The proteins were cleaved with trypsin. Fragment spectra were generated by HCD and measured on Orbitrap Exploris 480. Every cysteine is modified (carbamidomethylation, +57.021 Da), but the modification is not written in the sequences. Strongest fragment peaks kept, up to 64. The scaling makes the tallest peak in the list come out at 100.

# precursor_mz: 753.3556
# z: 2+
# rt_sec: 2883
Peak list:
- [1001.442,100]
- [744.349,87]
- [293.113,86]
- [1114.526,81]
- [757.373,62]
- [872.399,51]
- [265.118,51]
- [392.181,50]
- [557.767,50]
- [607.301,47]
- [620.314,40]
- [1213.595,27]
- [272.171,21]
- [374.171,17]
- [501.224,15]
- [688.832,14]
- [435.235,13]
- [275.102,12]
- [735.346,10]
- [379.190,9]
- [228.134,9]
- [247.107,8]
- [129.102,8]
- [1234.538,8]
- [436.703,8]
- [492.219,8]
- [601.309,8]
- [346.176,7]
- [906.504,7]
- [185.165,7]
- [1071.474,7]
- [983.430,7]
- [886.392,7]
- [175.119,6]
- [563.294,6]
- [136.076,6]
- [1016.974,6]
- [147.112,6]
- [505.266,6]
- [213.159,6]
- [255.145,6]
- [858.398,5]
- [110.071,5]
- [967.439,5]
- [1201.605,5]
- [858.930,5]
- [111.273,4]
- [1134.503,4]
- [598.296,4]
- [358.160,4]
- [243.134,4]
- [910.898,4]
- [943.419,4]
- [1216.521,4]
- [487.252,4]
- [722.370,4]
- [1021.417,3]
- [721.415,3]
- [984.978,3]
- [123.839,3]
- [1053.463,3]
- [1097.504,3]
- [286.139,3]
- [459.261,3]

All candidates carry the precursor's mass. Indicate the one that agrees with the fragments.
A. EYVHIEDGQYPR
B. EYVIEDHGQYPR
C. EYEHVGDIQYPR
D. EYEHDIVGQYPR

Option B.

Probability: 0.99
Matched peaks:
ion	m/z
y8+	1001.442
precursor-H2O++	744.349
b2+	293.113
y9+	1114.526
y6+	757.373
y7+	872.399
a2+	265.118
b3+	392.181
y9++	557.767
y10++	607.301
y5+	620.314
y10+	1213.595
y2+	272.171
b3-H2O+	374.171
y8++	501.224
y11++	688.832
y3+	435.235
b2-H2O+	275.102
y6++	379.190
b10+	1234.538
y7++	436.703
y8-H2O++	492.219
int VI-CO	185.165
b9+	1071.474
y8-H2O+	983.430
b7+	886.392
y1+	175.119
y4+	563.294
imm. Y	136.076
b4+	505.266
int VI	213.159
y2-NH3+	255.145
a7+	858.398
imm. H	110.071
y10-H2O++	598.296
int IED	358.160
int IE	243.134
b8+	943.419
b10-H2O+	1216.521
b4-H2O+	487.252
b9-H2O+	1053.463
y9-NH3+	1097.504